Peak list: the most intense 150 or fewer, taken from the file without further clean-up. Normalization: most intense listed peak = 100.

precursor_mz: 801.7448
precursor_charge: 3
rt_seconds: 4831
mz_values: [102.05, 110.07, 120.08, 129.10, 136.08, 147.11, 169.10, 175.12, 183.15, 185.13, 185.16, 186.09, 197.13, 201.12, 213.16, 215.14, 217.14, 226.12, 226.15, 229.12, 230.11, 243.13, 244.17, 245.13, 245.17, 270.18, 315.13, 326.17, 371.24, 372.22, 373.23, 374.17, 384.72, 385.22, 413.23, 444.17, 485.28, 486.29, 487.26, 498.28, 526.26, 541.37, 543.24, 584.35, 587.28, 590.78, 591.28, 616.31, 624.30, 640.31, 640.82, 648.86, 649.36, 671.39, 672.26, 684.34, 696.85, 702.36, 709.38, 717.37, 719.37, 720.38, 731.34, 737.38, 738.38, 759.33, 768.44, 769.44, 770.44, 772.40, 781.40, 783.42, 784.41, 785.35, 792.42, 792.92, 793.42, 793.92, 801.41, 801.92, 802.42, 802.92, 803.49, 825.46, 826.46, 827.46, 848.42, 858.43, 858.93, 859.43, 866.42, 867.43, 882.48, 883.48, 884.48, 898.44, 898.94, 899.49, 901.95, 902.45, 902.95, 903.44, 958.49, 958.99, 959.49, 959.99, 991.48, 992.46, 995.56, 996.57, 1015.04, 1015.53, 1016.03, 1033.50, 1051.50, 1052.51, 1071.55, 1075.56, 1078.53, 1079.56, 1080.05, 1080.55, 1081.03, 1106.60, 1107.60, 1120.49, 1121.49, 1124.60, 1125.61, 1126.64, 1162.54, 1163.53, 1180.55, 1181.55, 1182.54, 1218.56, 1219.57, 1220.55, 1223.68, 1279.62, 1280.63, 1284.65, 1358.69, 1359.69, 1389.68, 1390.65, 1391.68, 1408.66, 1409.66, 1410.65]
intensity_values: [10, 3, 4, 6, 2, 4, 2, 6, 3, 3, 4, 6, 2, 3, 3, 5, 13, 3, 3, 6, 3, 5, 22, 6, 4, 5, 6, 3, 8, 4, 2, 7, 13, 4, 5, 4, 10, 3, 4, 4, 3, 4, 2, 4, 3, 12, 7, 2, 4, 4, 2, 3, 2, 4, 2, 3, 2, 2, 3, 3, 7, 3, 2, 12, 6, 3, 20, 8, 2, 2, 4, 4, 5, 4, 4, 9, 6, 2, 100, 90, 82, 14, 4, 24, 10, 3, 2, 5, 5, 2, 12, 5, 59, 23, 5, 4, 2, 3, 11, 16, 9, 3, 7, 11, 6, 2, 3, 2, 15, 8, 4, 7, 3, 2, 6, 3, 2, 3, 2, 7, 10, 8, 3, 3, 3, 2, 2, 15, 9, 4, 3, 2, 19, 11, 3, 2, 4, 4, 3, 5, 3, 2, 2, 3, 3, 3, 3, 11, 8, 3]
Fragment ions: 175.12 (y1) | 371.24 (y3) | 485.28 (y4) | 584.35 (y5) | 768.44 (y7) | 384.72 (y7++) | 825.46 (y8) | 413.23 (y8++) | 882.48 (y9) | 995.56 (y10) | 498.28 (y10++) | 1124.60 (y11) | 1223.68 (y12) | 326.17 (b3) | 624.30 (b7) | 737.38 (b8) | 866.42 (b9) | 1051.50 (b11) | 1180.55 (b12) | 1279.62 (b13) | 1408.66 (b14) | 1106.60 (y11-H2O) | 719.37 (b8-H2O) | 1033.50 (b11-H2O) | 1162.54 (b12-H2O) | 1390.65 (b14-H2O) | 183.15 (a2) | 709.38 (a8) | 186.09 (internal GQ) | 197.13 (internal PV) | 201.12 (internal SI) | 215.14 (internal IE-CO) | 229.12 (internal ID) | 243.13 (internal IE) | 315.13 (internal EGQ) | 444.17 (internal EGQE) | 102.05 (E immonium) | 385.22 (y7++ isotope) | 486.29 (y4 isotope) | 720.38 (b8-H2O isotope) | 738.38 (b8 isotope) | 769.44 (y7 isotope) | 770.44 (y7 2nd isotope) | 826.46 (y8 isotope) | 827.46 (y8 2nd isotope) | 867.43 (b9 isotope) | 883.48 (y9 isotope) | 884.48 (y9 2nd isotope) | 996.57 (y10 isotope) | 1052.51 (b11 isotope) | 1107.60 (y11-H2O isotope) | 1125.61 (y11 isotope) | 1163.53 (b12-H2O isotope) | 1181.55 (b12 isotope) | 1280.63 (b13 isotope) | 1409.66 (b14 isotope) | 1410.65 (b14 2nd isotope)
First choice: PIDGGPSIEGQEVEIGGPSVNPVR
Posterior probability: 0.99
Calculated mass: 2402.2078 Da; Precursor error: +2.0 ppm; Intensity explained: 40%; Cleavages seen: 15 of 23; Cleavage: one end was not made by the enzyme; Residues whose order the peaks leave open: P1-D3, G4-S7, G10-Q11, P18-S19, P22-V23

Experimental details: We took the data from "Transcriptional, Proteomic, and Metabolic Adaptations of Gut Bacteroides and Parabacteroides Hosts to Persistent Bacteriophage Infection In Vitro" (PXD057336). Digestion enzyme: trypsin. The instrument in this experiment was Orbitrap Exploris 480; ions were fragmented by HCD.